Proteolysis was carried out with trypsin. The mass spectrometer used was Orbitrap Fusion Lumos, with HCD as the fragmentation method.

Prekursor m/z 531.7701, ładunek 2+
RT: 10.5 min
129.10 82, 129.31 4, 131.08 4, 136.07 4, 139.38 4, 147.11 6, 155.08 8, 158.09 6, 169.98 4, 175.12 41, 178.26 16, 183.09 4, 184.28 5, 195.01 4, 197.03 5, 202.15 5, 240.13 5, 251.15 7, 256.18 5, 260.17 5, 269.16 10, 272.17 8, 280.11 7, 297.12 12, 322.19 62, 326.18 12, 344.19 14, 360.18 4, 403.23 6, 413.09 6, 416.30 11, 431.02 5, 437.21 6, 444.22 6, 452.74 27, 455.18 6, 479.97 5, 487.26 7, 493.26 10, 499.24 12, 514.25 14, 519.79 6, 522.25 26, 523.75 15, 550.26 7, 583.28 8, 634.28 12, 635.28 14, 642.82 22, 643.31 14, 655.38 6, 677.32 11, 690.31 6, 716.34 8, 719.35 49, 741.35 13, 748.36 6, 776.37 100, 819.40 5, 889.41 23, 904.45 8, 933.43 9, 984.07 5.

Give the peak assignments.
131.08 = a2 | 155.08 = GP internal | 158.09 = y1-NH3 | 175.12 = y1 | 269.16 = b3-H2O | 322.19 = y2 | 326.18 = b4-H2O | 344.19 = b4 | 360.18 = y6++ | 437.21 = y3 | 444.22 = y8-NH3++ | 452.74 = y8++ | 719.35 = y6 | 741.35 = b8 | 776.37 = y7

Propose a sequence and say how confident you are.
GTKGPGQDFR (confidence 99%)

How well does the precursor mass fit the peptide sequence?
That is an error of +0.2 ppm, since the calculated m/z is 531.7700.

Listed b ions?
b4 and b8.

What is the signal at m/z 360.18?
The peak at m/z 360.18 is the ion y6++, which here means the last 6 residues (PGQDFR), charge 2+.

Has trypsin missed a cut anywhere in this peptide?
The sequence shows 1: after K3.